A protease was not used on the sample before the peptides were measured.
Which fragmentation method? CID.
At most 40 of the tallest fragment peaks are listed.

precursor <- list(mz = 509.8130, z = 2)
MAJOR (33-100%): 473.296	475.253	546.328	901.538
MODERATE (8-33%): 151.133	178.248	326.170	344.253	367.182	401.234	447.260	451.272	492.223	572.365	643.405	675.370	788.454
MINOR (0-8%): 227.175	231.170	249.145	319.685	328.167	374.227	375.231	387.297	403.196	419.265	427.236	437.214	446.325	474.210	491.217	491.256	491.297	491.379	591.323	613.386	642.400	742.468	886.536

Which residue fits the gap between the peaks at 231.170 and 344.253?
The gap is 113.083, which matches leucine or isoleucine (L/I), residue mass 113.084.

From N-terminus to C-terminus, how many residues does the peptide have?
A total of 9 residues.

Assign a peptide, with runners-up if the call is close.
YLGIVELLV (99%)

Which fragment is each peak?
231.170: y2; 344.253: y3; 473.296: y4; 572.365: y5; 742.468: y7; 447.260: b4; 546.328: b5; 675.370: b6; 788.454: b7; 901.538: b8; 419.265: a4; 227.175: internal LL

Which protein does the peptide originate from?
NF-kappa-B inhibitor alpha (NFKBIA, P25963), residues 195 to 203.

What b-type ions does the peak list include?
b4, b5, b6, b7 and b8.